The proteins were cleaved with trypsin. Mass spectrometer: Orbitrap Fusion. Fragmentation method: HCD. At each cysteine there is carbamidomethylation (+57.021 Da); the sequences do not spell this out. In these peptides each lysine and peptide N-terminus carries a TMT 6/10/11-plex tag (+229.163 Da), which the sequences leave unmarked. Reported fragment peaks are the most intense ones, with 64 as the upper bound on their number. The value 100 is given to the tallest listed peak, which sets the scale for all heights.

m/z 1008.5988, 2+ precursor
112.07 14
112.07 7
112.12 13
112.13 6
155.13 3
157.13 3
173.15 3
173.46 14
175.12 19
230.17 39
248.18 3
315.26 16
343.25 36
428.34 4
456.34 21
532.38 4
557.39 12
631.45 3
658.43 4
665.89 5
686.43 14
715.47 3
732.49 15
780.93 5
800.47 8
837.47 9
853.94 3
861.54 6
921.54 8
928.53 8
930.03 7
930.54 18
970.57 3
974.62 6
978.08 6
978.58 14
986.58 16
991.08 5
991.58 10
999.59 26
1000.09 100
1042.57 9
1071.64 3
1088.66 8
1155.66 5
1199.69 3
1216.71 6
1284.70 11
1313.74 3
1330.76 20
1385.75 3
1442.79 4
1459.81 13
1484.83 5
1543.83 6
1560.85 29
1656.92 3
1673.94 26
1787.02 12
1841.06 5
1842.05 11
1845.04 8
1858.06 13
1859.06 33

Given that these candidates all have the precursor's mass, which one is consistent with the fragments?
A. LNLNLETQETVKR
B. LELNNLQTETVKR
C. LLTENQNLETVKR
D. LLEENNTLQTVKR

C; LLTENQNLETVKR. The counts of b and y ions that match are 14 for A, 14 for B, 27 for C and 15 for D.

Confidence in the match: 99%
Assignments: 175.12 y1+; 230.17 whole tag; 315.26 a1+; 343.25 b1+; 428.34 a2+; 456.34 b2+; 532.38 y2+; 557.39 b3+; 631.45 y3+; 658.43 a4+; 665.89 y9++; 686.43 b4+; 715.47 y4-NH3+; 732.49 y4+; 780.93 y11++; 800.47 b5+; 837.47 y12++; 861.54 y5+; 921.54 b12++; 928.53 b6+; 974.62 y6+; 999.59 precursor-H2O++; 1000.09 precursor-NH3++; 1042.57 b7+; 1071.64 y7-NH3+; 1088.66 y7+; 1155.66 b8+; 1199.69 y8-NH3+; 1216.71 y8+; 1284.70 b9+; 1313.74 y9-NH3+; 1330.76 y9+; 1385.75 b10+; 1442.79 y10-NH3+; 1459.81 y10+; 1484.83 b11+; 1543.83 y11-NH3+; 1560.85 y11+; 1656.92 y12-NH3+; 1673.94 y12+